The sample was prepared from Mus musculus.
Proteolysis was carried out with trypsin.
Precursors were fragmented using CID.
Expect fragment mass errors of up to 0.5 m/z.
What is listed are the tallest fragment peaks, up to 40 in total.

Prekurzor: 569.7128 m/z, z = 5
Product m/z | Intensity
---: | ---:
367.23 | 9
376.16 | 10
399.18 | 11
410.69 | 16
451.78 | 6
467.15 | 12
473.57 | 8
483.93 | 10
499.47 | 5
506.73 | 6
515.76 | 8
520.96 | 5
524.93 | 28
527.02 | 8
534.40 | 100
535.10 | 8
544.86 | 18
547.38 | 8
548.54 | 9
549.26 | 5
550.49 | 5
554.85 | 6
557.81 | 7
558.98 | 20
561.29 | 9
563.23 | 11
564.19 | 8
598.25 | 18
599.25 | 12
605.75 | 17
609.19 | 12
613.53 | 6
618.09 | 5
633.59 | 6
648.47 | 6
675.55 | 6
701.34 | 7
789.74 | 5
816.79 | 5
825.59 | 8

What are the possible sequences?
[TMT6plex]-QTIENSQGAYQEAFDISK[TMT6plex]K[TMT6plex] [high]

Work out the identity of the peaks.
367.23 (y2(2+)); 376.16 (y1); 524.93 (y5(2+)); 563.23 (y10(3+)); 701.34 (b4); 825.59 (b13(2+))

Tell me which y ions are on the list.
y1, y2, y5 and y10.